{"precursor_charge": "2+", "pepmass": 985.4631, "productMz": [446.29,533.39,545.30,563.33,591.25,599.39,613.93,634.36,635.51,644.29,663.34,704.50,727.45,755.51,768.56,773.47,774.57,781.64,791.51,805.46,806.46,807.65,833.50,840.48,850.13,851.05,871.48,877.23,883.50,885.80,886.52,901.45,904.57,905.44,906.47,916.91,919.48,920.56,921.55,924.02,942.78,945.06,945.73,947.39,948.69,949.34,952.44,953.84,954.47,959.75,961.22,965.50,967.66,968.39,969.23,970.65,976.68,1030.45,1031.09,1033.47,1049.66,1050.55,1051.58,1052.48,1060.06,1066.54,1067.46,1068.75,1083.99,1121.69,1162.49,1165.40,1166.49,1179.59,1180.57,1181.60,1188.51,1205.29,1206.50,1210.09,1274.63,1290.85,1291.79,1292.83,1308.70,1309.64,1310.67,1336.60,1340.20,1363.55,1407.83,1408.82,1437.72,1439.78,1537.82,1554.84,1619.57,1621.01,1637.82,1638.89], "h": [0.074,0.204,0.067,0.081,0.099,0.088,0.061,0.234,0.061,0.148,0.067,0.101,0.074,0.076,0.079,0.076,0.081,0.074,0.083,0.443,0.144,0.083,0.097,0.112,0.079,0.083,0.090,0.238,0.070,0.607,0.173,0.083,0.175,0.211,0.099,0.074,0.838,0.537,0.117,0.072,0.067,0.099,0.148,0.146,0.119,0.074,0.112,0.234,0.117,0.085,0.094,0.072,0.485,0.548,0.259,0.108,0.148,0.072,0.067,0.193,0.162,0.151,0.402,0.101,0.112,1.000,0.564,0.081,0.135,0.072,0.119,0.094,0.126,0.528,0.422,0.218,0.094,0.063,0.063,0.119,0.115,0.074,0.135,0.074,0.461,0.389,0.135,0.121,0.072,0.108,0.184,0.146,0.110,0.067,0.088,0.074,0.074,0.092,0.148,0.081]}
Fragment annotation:
446.29  y4
533.39  y5
545.30  b6-H2O
563.33  b6
634.36  y6
635.51  y6 isotope
644.29  b7-H2O
704.50  y13 2+
773.47  b8-H2O
791.51  b8
805.46  y8
806.46  y8 isotope
850.13  y16 2+
885.80  y17 2+
886.52  b9-H2O
901.45  y9-H2O
904.57  b9
919.48  y9
920.56  y9 isotope
976.68  precursor-H2O 2+
1033.47  b10-H2O
1051.58  b10
1052.48  b10 isotope
1066.54  y10
1067.46  y10 isotope
1179.59  y11
1180.57  y11 isotope
1308.70  y12
1309.64  y12 isotope
1336.60  b13
1407.83  y13
1408.82  y13 isotope
1437.72  b14
1554.84  y14
1637.82  b16
1638.89  b16 isotope
Candidate sequences:
1. AEAGSM(+15.99)VELFNGNTSLGEK [99%]
Monoisotopic mass: 1968.9099 Da
Error: +0.9 ppm
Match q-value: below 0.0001
Residues the ladder does not order: A1-E2, G4-S5, G12-N13, G17-K19

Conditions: The study covers Bathymodiolus thermophilus and Bathymodiolus azoricus. Digestion was done with trypsin. Low-resolution MS/MS; allow 0.5 m/z on fragment masses.